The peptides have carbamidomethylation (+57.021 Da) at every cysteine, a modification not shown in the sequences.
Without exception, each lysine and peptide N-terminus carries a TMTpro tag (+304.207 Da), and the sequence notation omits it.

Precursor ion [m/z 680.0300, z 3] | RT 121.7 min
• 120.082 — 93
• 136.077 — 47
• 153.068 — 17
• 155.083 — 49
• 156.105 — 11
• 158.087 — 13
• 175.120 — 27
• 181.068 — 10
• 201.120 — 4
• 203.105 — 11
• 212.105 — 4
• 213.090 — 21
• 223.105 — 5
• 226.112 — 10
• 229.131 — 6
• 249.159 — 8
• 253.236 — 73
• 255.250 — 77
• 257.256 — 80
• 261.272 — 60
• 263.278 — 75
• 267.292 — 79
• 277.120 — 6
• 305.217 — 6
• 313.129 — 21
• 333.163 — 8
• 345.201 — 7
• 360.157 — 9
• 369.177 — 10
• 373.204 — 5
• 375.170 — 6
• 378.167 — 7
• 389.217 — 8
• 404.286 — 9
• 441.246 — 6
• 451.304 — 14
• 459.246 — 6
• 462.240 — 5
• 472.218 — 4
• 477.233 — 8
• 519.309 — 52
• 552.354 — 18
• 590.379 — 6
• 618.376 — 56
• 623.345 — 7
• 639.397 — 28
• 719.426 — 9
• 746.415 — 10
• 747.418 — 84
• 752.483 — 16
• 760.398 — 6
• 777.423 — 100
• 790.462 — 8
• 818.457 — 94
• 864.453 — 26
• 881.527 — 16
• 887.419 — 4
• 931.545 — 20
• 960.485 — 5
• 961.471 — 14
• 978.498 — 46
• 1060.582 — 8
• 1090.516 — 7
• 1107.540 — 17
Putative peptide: VDVEALENSPGATYIR
Confidence: confident
Mods: only the fixed ones; Formula: C83[13C]7H145N21[15N]2O30; Monoisotopic mass: 2037.0703 Da; Precursor error: -1.1 ppm; Share of listed intensity explained: 44%; Cleavages seen: 11 of 15; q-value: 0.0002; Measured neutral mass: 2037.068 Da; Order not shown by the fragments: P10-G11, A12-I15
Annotated peaks: imm(Y) = 136.077, internal PG = 155.083, y1 = 175.120, y7^2+ = 389.217, b1 = 404.286, b2 = 519.309, a3 = 590.379, b3 = 618.376, y5 = 623.345, a4 = 719.426, b4 = 747.418, y7 = 777.423, a5 = 790.462, b5 = 818.457, y8 = 864.453, b6 = 931.545, y9-H2O = 960.485, y9-NH3 = 961.471, y9 = 978.498, b7 = 1060.582, y10-NH3 = 1090.516, y10 = 1107.540

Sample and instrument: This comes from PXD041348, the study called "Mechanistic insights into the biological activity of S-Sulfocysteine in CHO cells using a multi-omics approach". Taxon: Cricetulus griseus. Sample conditions: run type: fraction series; strain: CHO-K1 GS; material: cells; extract: tryptic peptides, high pH reversed-phase fraction; fraction: fraction 2. Proteins were proteolysed with trypsin. The data come from timsTOF Pro.